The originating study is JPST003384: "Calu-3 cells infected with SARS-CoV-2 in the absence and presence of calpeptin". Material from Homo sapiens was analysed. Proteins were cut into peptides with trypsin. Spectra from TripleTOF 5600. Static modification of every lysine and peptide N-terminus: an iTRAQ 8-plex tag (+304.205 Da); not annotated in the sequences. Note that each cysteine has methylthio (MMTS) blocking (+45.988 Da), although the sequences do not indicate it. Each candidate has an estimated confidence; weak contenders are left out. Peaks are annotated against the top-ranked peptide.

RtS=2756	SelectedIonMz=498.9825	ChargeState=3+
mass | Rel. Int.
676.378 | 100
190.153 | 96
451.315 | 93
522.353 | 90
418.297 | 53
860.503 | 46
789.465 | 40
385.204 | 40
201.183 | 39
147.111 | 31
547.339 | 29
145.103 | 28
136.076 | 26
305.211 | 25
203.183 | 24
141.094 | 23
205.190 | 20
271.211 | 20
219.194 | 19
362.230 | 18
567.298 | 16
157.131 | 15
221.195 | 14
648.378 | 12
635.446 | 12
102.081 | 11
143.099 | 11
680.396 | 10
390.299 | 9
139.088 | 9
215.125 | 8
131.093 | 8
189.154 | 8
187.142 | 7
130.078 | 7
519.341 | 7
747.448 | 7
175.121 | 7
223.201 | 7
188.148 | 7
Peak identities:
mz,ion
676.38,b3
451.32,y1
522.35,y2
418.30,b1
860.50,b5
789.47,b4
547.34,b2
305.21,intact tag
648.38,a3
635.45,y3
390.30,a1
519.34,a2
Possible identities:
* IEELALAK (98%)
Elemental formula: C54[13C]14H119N15[15N]2O19; Calculated mass: 1493.9279 Da; Precursor mass error: -1.5 ppm; Explained intensity: 49%; Bonds covered: 7 of 7; Observed mass: 1493.926 Da; Order not shown by the fragments: none